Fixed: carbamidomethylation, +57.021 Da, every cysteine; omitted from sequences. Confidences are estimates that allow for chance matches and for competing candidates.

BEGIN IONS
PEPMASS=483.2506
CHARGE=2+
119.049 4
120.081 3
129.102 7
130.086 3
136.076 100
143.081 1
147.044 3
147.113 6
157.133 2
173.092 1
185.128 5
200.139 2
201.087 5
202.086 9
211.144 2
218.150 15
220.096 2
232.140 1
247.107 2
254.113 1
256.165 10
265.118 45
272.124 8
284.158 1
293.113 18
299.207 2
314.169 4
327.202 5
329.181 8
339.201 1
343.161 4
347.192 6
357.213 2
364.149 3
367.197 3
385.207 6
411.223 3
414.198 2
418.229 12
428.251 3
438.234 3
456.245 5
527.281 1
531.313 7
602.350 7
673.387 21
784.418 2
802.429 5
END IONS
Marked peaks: 147.113 y1, 218.150 y2, 347.192 y3, 418.229 y4, 531.313 y5, 602.350 y6, 673.387 y7, 802.429 y8, 293.113 b2, 364.149 b3, 129.102 y1-18, 130.086 y1-17, 200.139 y2-18, 329.181 y3-18, 784.418 y8-18, 265.118 a2, 143.081 internal AA, 157.133 internal AL-28, 173.092 internal EA-28, 185.128 internal AL, 201.087 internal EA, 254.113 internal EAA-18, 256.165 internal AAL, 272.124 internal EAA, 314.169 internal LAE, 327.202 internal AALA, 385.207 internal EAAL, 136.076 immonium Y
Assignment: YEAALAEAK, 99%
Modifications: none
Monoisotopic mass: 964.4866 Da
Precursor mass error: +0.1 ppm
Precursor neutral mass: 964.487 Da
Order not shown by the fragments: none

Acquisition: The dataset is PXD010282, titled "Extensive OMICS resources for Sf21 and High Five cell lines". Species in the dataset: Spodoptera frugiperda and Trichoplusia ni. Experimental condition: strain: Sf21; material: cells; extract: tryptic peptides, high pH reversed-phase prefractionated; method: MaxQuant Andromeda peak list, HCD FTMS. Proteins were cut into peptides with trypsin. The software merged each recognised isotope cluster into one peak at charge 1.